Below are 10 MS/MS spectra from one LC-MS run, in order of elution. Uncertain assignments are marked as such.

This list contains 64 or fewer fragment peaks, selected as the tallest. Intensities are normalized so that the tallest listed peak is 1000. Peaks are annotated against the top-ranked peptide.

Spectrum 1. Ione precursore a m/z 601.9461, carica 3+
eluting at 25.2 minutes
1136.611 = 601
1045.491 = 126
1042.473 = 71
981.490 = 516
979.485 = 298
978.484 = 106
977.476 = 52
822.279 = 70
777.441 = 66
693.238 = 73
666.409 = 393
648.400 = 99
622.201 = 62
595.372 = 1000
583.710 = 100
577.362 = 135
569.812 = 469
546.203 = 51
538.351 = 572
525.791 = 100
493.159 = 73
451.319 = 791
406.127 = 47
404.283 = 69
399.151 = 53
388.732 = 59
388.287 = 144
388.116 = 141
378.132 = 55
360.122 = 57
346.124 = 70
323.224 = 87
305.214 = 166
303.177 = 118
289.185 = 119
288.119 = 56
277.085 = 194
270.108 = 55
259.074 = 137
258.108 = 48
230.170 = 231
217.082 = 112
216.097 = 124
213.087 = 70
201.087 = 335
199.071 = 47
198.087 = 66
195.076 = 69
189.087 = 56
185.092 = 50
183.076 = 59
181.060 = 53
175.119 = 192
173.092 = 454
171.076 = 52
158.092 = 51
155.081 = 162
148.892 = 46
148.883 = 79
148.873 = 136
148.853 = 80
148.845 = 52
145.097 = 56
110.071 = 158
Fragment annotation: 451.32 -> y1; 538.35 -> y2; 595.37 -> y3; 666.41 -> y4; 201.09 -> b2; 288.12 -> b3; 546.20 -> b5; 693.24 -> b6; 822.28 -> b7; 577.36 -> y3-H2O; 289.19 -> y3-H2O 2+; 648.40 -> y4-H2O; 777.44 -> y5-NH3; 388.73 -> y5-H2O 2+; 183.08 -> b2-H2O; 270.11 -> b3-H2O; 399.15 -> b4-H2O; 173.09 -> a2; 171.08 -> internal TS-H2O; 189.09 -> internal TS; 198.09 -> internal SQ-H2O; 199.07 -> internal ES-H2O; 216.10 -> internal SQ; 217.08 -> internal ES; 259.07 -> internal EM[Oxidation]-H2O; 277.09 -> internal EM[Oxidation]; 346.12 -> internal ESE; 360.12 -> internal M[Oxidation]ET-H2O; 378.13 -> internal M[Oxidation]ET; 388.12 -> internal EEM[Oxidation]-H2O; 406.13 -> internal EEM[Oxidation]; 493.16 -> internal SEEM[Oxidation]; 305.21 -> cleaved tag
Possible peptides:
1. AESEEM[Oxidation]ETSQAGSK[TMTpro] - 99%
Chemical formula: C65[13C]7H119N17[15N]2O32S; Theoretical neutral mass: 1802.8165 Da; Precursor error: -0.0 ppm; Residues the ladder does not order: A1-E2, T8-Q10

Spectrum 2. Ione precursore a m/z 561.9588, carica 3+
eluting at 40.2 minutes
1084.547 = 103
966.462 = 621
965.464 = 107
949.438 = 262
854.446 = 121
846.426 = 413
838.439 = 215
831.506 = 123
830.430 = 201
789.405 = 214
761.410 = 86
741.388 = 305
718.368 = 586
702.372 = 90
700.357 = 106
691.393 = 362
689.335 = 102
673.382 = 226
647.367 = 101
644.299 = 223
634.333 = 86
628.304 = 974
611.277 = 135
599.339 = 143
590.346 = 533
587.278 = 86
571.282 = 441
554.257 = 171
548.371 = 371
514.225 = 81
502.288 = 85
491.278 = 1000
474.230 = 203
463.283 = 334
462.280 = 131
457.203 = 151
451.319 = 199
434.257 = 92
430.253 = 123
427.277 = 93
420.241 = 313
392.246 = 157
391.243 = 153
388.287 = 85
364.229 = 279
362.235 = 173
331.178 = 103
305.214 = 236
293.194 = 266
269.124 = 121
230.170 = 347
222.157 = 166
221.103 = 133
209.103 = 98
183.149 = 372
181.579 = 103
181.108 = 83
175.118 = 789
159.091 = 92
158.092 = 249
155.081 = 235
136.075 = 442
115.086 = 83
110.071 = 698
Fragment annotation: 175.12 -> y1; 474.23 -> y4; 571.28 -> y5; 628.30 -> y6; 741.39 -> y7; 838.44 -> y8; 362.24 -> b1; 491.28 -> b2; 718.37 -> b5; 789.41 -> b6; 846.43 -> b7; 158.09 -> y1-NH3; 457.20 -> y4-NH3; 554.26 -> y5-NH3; 611.28 -> y6-NH3; 700.36 -> b5-H2O; 463.28 -> a2; 761.41 -> a6; 155.08 -> internal GP; 305.21 -> cleaved tag
Possible peptides:
1. [TMTpro]-GEP[Oxidation]GGAGPIGPP[Oxidation]GER - 75%

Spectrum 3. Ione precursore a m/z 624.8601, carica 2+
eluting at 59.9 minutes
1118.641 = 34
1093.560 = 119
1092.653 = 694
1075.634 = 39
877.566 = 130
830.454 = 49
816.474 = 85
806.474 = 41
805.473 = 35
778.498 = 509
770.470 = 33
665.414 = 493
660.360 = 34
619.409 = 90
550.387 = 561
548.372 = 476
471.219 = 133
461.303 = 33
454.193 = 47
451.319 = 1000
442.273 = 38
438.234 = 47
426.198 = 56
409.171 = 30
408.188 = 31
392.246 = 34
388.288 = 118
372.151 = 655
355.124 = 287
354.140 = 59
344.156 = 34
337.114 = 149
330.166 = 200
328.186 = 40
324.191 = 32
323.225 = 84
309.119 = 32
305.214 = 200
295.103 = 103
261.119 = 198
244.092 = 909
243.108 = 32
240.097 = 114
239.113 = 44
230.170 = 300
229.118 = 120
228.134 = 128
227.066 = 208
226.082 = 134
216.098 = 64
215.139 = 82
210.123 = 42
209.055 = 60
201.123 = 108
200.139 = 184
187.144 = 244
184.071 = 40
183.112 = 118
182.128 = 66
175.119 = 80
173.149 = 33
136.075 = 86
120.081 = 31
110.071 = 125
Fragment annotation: 451.32 -> y1; 550.39 -> y2; 665.41 -> y3; 778.50 -> y4; 877.57 -> y5; 244.09 -> b2; 372.15 -> b3; 471.22 -> b4; 226.08 -> b2-H2O; 227.07 -> b2-NH3; 354.14 -> b3-H2O; 355.12 -> b3-NH3; 454.19 -> b4-NH3; 216.10 -> a2; 344.16 -> a3; 200.14 -> internal QV-CO; 201.12 -> internal LD-CO; 228.13 -> internal QV; 229.12 -> internal LD; 328.19 -> internal VLD; 305.21 -> cleaved tag
Possible peptides:
1. DQQVLDVK[TMTpro] - 99%
Chemical formula: C48[13C]7H94N12[15N]2O18; Theoretical neutral mass: 1247.7046 Da; Precursor error: +0.8 ppm; Residues the ladder does not order: D1-Q2

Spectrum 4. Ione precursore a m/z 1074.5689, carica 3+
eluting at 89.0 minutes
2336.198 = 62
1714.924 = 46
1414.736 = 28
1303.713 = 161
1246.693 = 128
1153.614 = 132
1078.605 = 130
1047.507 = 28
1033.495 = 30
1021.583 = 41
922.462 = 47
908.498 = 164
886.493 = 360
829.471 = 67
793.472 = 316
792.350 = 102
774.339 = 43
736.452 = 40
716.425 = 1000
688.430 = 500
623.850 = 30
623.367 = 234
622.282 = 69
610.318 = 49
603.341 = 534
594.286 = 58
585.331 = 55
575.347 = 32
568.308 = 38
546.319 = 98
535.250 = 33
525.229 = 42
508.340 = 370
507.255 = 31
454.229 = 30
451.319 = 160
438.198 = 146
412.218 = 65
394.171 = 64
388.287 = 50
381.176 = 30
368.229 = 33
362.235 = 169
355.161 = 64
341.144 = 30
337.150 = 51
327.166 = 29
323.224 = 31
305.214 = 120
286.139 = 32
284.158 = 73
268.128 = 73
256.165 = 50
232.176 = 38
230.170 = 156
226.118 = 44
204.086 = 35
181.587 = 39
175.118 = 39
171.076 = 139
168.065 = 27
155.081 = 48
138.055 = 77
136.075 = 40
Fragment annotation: 451.32 -> y1; 508.34 -> y2; 623.37 -> y3; 736.45 -> y4; 793.47 -> y5; 908.50 -> y6; 1021.58 -> y7; 1078.61 -> y8; 1246.69 -> y10; 623.85 -> y10 2+; 1303.71 -> y11; 1714.92 -> y15; 2336.20 -> y22; 362.24 -> b1; 546.32 -> b3; 603.34 -> b4; 716.43 -> b5; 829.47 -> b6; 886.49 -> b7; 1414.74 -> y12-NH3; 585.33 -> b4-H2O; 575.35 -> a4; 688.43 -> a5; 155.08 -> internal GP; 171.08 -> internal P[Oxidation]G; 226.12 -> internal GPA; 268.13 -> internal P[Oxidation]GP; 284.16 -> internal GLP[Oxidation]; 286.14 -> internal GLD; 355.16 -> internal SP[Oxidation]GP; 381.18 -> internal P[Oxidation]GPP[Oxidation]; 412.22 -> internal P[Oxidation]GIQ; 438.20 -> internal P[Oxidation]GPP[Oxidation]G; 454.23 -> internal PAGLD; 525.23 -> internal P[Oxidation]GSP[Oxidation]GP; 535.25 -> internal P[Oxidation]GPP[Oxidation]GP; 305.21 -> cleaved tag
Possible peptides:
1. [TMTpro]-GPSGLP[Oxidation]GSP[Oxidation]GPP[Oxidation]GPP[Oxidation]GIQGPAGLDGLDGK[TMTpro] - 55%

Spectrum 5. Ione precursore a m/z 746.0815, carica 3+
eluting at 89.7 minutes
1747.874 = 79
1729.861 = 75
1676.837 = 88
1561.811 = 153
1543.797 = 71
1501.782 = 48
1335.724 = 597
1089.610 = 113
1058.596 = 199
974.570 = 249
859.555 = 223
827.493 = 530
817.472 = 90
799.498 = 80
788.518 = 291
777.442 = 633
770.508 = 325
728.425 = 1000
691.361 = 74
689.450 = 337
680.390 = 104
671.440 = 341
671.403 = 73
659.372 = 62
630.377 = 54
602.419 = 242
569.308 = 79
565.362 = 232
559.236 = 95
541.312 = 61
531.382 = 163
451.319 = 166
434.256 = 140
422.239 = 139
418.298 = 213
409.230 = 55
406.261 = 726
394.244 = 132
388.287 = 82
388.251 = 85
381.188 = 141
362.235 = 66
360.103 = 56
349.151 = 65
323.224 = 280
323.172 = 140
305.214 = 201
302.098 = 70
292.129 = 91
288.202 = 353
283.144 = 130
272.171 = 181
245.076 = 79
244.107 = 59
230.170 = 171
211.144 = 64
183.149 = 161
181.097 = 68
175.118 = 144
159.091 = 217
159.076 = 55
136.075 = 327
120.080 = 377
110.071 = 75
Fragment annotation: 451.32 -> y1; 565.36 -> y2; 680.39 -> y3; 777.44 -> y4; 418.30 -> b1; 531.38 -> b2; 602.42 -> b3; 689.45 -> b4; 788.52 -> b5; 859.56 -> b6; 1089.61 -> b8; 671.44 -> b4-H2O; 770.51 -> b5-H2O; 302.10 -> internal ADD; 360.10 -> internal DDE; 305.21 -> cleaved tag
Possible peptides:
1. [TMTpro]-LIASVADDEAAVPN[Deamidated]NK[TMTpro] - 98%
Chemical formula: C85[13C]14H164N20[15N]4O33; Theoretical neutral mass: 2235.2244 Da; Precursor error: -0.8 ppm; Residues the ladder does not order: E9-V12

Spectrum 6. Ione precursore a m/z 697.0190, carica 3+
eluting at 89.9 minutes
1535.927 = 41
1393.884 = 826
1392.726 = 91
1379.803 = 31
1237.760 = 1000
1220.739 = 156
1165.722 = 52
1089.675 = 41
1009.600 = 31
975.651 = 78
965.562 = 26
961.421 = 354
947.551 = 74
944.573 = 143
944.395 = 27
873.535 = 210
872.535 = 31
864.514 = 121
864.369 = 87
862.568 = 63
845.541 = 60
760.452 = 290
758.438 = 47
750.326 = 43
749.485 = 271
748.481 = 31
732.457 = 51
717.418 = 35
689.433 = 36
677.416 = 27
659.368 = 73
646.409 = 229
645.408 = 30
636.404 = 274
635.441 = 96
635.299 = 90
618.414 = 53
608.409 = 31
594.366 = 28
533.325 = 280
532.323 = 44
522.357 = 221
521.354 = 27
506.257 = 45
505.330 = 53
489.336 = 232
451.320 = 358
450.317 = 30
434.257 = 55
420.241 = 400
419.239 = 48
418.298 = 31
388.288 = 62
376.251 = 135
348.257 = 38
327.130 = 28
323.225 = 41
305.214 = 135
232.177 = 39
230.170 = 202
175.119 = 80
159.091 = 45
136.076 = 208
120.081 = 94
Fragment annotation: 175.12 -> y1; 506.26 -> y4; 635.30 -> y5; 750.33 -> y6; 864.37 -> y7; 961.42 -> y8; 376.25 -> b1; 489.34 -> b2; 636.40 -> b3; 749.49 -> b4; 864.51 -> b5; 965.56 -> b6; 944.40 -> y8-NH3; 947.55 -> b6-H2O; 348.26 -> a1; 608.41 -> a3; 327.13 -> internal PND; 120.08 -> Imm-F; 136.08 -> Imm-Y; 305.21 -> cleaved tag
Possible peptides:
1. [TMTpro]-AIFLDTYPNDETTER - 99%
Chemical formula: C86[13C]7H142N20[15N]2O32; Theoretical neutral mass: 2088.0336 Da; Precursor error: +0.7 ppm; Specificity: one end was not made by the enzyme; Residues the ladder does not order: T12-E14

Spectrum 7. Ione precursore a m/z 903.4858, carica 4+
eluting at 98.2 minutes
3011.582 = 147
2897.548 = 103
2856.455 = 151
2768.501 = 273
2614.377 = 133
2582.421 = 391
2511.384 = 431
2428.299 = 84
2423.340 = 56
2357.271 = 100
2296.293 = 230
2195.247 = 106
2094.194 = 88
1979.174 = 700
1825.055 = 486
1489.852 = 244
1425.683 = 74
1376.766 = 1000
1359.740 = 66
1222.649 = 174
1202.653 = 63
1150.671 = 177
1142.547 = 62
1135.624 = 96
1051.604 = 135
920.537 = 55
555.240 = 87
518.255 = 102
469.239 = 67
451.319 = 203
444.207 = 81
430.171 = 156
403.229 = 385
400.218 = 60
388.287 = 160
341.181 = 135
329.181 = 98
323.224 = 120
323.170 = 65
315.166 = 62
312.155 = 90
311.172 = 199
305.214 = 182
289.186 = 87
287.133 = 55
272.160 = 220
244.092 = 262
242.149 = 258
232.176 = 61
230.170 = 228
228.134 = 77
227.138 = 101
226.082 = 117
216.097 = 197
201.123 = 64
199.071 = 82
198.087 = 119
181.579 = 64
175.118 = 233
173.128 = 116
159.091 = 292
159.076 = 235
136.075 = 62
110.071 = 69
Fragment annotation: 175.12 -> y1; 403.23 -> y3; 518.26 -> y4; 1051.60 -> y6; 1150.67 -> y7; 1376.77 -> y9; 1489.85 -> y10; 1979.17 -> y12; 2094.19 -> y13; 2195.25 -> y14; 2296.29 -> y15; 2511.38 -> y17; 2582.42 -> y18; 2768.50 -> y19; 2897.55 -> y20; 3011.58 -> y21; 159.08 -> b2; 272.16 -> b3; 400.22 -> b4; 287.13 -> y2-NH3; 1359.74 -> y9-NH3; 469.24 -> b5-H2O; 173.13 -> internal SI-CO; 198.09 -> internal QS-H2O; 201.12 -> internal SI; 216.10 -> internal QS; 226.08 -> internal NE-H2O; 228.13 -> internal IN; 242.15 -> internal LQ; 244.09 -> internal NE; 311.17 -> internal LQS-H2O; 315.17 -> internal SIN; 329.18 -> internal LQS; 430.17 -> internal NEW; 444.21 -> internal SINE; 159.09 -> Imm-W; 305.21 -> cleaved tag
Possible peptides:
1. SALQSINEWASQTTDGK[TMTpro]LPEVTK[TMTpro]DVER - 99%
Chemical formula: C144[13C]14H258N38[15N]4O53; Theoretical neutral mass: 3609.9135 Da; Precursor error: +0.2 ppm; Residues the ladder does not order: S1-A2, S5-I6, S11-Q12, G16-K17, P19-E20, T22-K23, V25-E26

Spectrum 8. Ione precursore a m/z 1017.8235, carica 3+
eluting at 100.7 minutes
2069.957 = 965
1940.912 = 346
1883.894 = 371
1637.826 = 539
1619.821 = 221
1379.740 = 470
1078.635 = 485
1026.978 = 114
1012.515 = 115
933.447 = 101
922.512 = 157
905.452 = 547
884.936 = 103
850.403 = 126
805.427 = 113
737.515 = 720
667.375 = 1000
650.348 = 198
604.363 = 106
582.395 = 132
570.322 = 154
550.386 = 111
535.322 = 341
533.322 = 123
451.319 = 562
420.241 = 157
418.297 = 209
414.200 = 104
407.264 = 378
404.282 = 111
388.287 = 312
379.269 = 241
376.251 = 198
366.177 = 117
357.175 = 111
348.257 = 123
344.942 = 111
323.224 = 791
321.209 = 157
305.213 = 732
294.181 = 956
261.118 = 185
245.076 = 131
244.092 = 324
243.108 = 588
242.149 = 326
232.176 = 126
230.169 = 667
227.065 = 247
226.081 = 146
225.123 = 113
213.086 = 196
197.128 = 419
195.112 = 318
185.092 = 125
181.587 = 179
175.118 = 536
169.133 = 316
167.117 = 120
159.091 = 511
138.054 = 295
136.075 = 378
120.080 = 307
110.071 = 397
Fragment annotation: 261.12 -> y2; 570.32 -> y5; 667.38 -> y6; 737.52 -> b1; 1078.64 -> b4; 1379.74 -> b6; 1637.83 -> b8; 884.94 -> b9 2+; 1883.89 -> b10; 1940.91 -> b11; 2069.96 -> b12; 243.11 -> y2-H2O; 244.09 -> y2-NH3; 357.18 -> y3-NH3; 650.35 -> y6-NH3; 1619.82 -> b8-H2O; 933.45 -> b10-H2O 2+; 294.18 -> internal PPV; 407.26 -> internal PPVI; 535.32 -> internal PPVIQ; 159.09 -> Imm-W; 305.21 -> cleaved tag
Possible peptides:
1. [TMTpro]-K[TMTpro]PEDWDEEMDGEWEPPVIQN - 99%
Chemical formula: C123[13C]14H201N27[15N]4O45S; Theoretical neutral mass: 3050.4465 Da; Precursor error: +0.7 ppm; Specificity: one end was not made by the enzyme; Residues the ladder does not order: P2-D4, W5-D6, W13-E14, P16-I18, Q19-N20

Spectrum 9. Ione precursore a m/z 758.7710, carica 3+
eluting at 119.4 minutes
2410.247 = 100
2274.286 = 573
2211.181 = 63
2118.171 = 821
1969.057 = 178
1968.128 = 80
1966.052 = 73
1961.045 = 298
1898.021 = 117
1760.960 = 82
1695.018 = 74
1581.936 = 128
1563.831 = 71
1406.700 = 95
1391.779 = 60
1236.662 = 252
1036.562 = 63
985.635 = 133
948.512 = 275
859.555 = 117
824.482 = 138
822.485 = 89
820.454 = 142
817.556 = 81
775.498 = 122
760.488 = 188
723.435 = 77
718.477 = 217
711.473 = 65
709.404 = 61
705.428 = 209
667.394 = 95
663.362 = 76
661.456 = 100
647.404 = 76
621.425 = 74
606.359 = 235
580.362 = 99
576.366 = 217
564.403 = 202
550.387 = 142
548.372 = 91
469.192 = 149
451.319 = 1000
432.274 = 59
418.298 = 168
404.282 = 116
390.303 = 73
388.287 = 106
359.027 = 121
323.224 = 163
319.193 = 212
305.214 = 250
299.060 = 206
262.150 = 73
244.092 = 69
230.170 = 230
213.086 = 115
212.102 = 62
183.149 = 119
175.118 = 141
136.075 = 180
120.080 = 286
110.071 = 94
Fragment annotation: 451.32 -> y1; 564.40 -> y2; 711.47 -> y3; 418.30 -> b1; 576.37 -> b3; 1391.78 -> b11; 1563.83 -> b13; 390.30 -> a1; 548.37 -> a3; 2274.29 -> p; 120.08 -> Imm-F; 305.21 -> cleaved tag
Possible peptides:
1. [TMTpro]-LGTPVLQALGDGDFIK[TMTpro] and a sodium ion in place of a proton (+21.982 Da), position not fixed by the fragments - 40%

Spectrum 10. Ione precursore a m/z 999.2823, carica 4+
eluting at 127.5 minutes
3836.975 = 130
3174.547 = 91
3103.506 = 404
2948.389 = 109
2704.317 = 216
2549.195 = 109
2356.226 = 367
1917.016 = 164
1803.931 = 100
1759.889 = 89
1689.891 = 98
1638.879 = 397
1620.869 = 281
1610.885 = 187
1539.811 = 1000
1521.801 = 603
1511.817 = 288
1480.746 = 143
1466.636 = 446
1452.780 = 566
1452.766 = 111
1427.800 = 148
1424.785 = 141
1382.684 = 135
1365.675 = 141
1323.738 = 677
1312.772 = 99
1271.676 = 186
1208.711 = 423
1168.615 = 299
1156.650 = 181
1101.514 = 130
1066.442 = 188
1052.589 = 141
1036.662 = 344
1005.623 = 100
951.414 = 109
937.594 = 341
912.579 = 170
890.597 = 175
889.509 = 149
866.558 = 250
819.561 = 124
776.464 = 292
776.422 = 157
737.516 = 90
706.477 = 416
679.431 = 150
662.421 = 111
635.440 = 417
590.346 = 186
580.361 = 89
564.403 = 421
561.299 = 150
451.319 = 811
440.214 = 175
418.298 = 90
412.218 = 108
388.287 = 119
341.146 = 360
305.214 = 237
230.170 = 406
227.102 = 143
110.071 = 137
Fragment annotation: 451.32 -> y1; 564.40 -> y2; 635.44 -> y3; 706.48 -> y4; 819.56 -> y5; 890.60 -> y6; 1312.77 -> y10; 1427.80 -> y11; 1689.89 -> y13; 1803.93 -> y14; 1917.02 -> y15; 2356.23 -> y19; 1271.68 -> y21 2+; 737.52 -> b1; 866.56 -> b2; 937.59 -> b3; 1036.66 -> b4; 1208.71 -> b6; 1323.74 -> b7; 1452.78 -> b8; 1539.81 -> b9; 1638.88 -> b10; 1521.80 -> b9-H2O; 1620.87 -> b10-H2O; 1424.79 -> a8; 1511.82 -> a9; 1610.89 -> a10; 227.10 -> internal PE; 341.15 -> internal PEN; 440.21 -> internal VPEN; 305.21 -> cleaved tag
Possible peptides:
1. [TMTpro]-K[TMTpro]EAVGDDESVPENVLNFDDLTADALAALK[TMTpro], carrying a sodium ion in place of a proton (+21.982 Da) at an undetermined site - 90%

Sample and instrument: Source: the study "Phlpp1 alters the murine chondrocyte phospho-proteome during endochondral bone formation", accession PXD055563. Source species: Mus musculus. The sample: material: chondrocytes; extract: total protein (unenriched); fraction: 01. The sample was digested using trypsin. What were the spectra measured on? Orbitrap Fusion Lumos.